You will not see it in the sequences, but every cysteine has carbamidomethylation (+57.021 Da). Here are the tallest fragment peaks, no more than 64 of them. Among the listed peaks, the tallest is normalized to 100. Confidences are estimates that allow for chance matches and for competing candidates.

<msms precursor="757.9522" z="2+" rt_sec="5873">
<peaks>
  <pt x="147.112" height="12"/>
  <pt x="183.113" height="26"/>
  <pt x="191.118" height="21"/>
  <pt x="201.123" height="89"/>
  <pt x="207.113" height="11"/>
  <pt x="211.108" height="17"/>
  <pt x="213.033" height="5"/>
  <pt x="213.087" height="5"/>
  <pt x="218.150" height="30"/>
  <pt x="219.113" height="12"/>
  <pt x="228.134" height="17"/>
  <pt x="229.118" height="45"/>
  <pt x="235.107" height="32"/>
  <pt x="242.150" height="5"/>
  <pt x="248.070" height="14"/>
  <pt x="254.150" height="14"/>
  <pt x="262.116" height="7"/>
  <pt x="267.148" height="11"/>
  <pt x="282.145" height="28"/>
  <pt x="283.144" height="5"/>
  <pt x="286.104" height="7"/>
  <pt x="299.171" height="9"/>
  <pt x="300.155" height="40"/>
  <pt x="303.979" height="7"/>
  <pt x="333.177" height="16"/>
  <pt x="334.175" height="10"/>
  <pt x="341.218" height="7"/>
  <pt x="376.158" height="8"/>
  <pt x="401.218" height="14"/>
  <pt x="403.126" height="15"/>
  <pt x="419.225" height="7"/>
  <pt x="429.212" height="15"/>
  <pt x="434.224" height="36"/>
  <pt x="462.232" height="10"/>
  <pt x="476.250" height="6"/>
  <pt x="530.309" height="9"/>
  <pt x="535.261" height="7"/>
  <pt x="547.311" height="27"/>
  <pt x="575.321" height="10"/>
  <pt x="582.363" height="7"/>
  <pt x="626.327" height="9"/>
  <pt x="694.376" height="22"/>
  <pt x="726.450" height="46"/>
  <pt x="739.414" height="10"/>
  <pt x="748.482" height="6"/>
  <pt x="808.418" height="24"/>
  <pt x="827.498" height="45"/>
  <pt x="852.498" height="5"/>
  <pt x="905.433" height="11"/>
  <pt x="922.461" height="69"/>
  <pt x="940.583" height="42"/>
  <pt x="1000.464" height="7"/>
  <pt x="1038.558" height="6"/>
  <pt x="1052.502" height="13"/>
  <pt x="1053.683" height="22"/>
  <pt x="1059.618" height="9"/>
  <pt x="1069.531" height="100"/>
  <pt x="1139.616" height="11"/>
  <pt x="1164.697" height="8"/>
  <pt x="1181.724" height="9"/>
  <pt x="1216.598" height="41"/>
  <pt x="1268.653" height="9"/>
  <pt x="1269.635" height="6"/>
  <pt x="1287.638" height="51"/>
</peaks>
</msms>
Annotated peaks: 147.112 = y1, 218.150 = y2, 726.450 = y7, 827.498 = y8, 940.583 = y9, 1181.724 = y11, 235.107 = b2, 334.175 = b3, 462.232 = b4, 575.321 = b5, 201.123 = y2-17, 1164.697 = y11-17, 582.363 = y11-18^2+, 207.113 = a2, 299.171 = AVQ internal, 341.218 = VQL internal
Proposed peptide: YAVQLLTPANLLAK (0.99)
Modifications: none
Chemical formula: C71H119N17O19
Precursor mass error: +2.0 ppm
Cleavages seen: 8 of 13
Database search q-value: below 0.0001
Source protein: RuvB-like helicase (RUVBL1, A0AAA9S0V6)
Residues: 427-440
Taxon: Bos taurus
Neutral mass: 1513.890 Da
Looks chimeric with: EVAFFNNFLTDAK/2 at m/z 758.38, with 229.118 = b2, 300.155 = b3, 333.177 = y3, 434.224 = y4, 547.311 = y5, 694.376 = y6, 808.418 = y7, 922.461 = y8, 1069.531 = y9, 1216.598 = y10, 1287.638 = y11

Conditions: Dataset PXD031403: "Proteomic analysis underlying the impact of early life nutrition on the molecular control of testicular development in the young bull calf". Taxon: Bos taurus. The sample: material: testes parenchyma. Cleavage enzyme: trypsin. The measurements used Q Exactive as the mass spectrometer and HCD for fragmentation.